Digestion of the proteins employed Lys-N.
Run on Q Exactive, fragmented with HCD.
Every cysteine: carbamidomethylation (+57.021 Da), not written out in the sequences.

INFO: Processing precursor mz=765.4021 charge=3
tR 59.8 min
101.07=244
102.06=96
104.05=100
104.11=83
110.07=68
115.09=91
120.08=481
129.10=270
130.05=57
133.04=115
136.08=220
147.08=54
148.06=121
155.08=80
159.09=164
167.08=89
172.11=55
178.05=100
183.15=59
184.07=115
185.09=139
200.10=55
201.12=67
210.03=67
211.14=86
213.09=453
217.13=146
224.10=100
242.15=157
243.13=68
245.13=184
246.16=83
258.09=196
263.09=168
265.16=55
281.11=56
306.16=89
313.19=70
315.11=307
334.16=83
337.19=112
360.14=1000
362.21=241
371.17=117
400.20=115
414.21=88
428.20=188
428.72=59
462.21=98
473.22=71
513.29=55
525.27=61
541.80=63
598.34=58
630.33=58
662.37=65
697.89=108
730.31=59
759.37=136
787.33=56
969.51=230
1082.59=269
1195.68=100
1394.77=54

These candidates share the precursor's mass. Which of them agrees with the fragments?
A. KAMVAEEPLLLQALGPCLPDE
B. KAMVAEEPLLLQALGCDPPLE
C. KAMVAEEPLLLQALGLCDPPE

Result: A, KAMVAEEPLLLQALGPCLPDE. Matched b and y ions: 17 for A, 14 for B and 14 for C.

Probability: 99%
Interpreted peaks: 101.07 (immonium Q); 102.06 (immonium E); 104.05 (immonium M); 130.05 (y1-H2O); 133.04 (immonium C(cam)); 148.06 (y1); 242.15 (internal ALG); 263.09 (y2); 313.19 (internal LQA); 315.11 (internal GPC); 360.14 (y3); 371.17 (internal PCL); 428.20 (internal LGPC); 428.72 (b8++); 473.22 (y4); 541.80 (b10++); 598.34 (b11++); 630.33 (b6); 662.37 (b12++); 697.89 (b13++); 730.31 (y6); 759.37 (b7); 787.33 (y7); 969.51 (b9); 1082.59 (b10); 1195.68 (b11); 1394.77 (b13)